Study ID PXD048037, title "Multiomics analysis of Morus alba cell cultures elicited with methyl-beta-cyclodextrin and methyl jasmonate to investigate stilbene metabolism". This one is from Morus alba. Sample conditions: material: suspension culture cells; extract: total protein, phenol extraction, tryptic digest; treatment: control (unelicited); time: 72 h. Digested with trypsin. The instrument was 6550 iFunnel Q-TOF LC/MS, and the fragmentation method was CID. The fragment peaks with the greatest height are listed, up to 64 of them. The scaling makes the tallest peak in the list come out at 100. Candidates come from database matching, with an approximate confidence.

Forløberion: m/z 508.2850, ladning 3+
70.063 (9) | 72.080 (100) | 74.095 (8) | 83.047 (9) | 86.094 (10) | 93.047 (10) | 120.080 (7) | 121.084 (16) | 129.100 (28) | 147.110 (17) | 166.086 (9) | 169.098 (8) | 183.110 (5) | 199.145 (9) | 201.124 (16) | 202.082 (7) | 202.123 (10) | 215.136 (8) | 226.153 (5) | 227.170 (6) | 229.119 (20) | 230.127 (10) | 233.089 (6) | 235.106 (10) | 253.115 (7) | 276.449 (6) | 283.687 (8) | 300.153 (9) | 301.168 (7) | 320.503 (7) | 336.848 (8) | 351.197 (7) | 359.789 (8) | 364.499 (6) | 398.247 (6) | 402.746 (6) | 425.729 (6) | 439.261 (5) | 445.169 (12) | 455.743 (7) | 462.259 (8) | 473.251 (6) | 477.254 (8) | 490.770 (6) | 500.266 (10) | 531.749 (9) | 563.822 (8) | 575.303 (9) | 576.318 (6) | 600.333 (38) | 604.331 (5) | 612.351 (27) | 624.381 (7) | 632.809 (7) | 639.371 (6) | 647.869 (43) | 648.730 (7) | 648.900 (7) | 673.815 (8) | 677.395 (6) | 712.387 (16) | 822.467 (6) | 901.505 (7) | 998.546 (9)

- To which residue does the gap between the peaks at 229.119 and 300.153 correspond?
  Observed difference: 71.034. Matching residue: alanine (A). Residue mass: 71.037.

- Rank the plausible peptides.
  VEAPKPSLTPEQVK
Probability correct: 0.99
Lower-ranked matches: none

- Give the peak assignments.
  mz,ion
70.063,immonium P
72.080,immonium V
86.094,immonium L/I
129.100,y1-H2O
147.110,y1
169.098,internal AP
201.124,a2
215.136,internal LT
226.153,internal PK
229.119,b2
300.153,b3
351.197,y6²⁺
462.259,b9²⁺
490.770,y9-H2O²⁺
563.822,y10²⁺
575.303,b11²⁺
600.333,y5
604.331,b6-H2O
612.351,y11²⁺
647.869,y12²⁺
712.387,y13²⁺
822.467,b8
901.505,y8
998.546,y9

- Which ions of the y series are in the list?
  y1, y5, y6, y8, y9, y10, y11, y12 and y13.

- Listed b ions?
  b2, b3, b8, b9 and b11.

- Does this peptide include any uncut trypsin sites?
  Zero.